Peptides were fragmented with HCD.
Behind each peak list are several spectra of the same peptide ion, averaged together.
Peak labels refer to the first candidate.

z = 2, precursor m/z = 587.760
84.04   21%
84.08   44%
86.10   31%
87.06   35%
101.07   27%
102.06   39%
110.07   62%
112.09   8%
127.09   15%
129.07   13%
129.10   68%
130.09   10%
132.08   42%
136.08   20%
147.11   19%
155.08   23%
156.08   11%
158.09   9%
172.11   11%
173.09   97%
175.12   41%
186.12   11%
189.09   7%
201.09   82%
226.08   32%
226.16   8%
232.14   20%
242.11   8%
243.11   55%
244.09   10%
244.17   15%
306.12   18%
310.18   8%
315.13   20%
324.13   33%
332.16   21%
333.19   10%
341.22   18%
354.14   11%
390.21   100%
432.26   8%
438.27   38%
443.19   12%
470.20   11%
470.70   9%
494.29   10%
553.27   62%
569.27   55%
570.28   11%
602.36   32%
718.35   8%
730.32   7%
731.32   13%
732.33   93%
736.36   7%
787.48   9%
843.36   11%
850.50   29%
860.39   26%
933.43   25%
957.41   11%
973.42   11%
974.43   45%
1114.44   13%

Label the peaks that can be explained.
y1 175.12, y2 232.14, y3 333.19, y4 390.21, y5 553.27, y6 732.33, y7 860.39, y8 974.43, b2 201.09, b3 315.13, b4 443.19, y1-NH3 158.09, y7-NH3 843.36, y8-NH3 957.41, a2 173.09, E-H2O immonium 84.04, N immonium 87.06, Q immonium 101.07, E immonium 102.06, R-NH3 immonium 112.09, Y immonium 136.08

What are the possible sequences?
AENQY[+15.9949]YGTGR
Certainty: 0.99

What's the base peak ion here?
m/z 390.21 is assigned as y4, that is, the last 4 residues (GTGR), charge 1+.

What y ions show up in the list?
y1, y2, y3, y4, y5, y6, y7 and y8.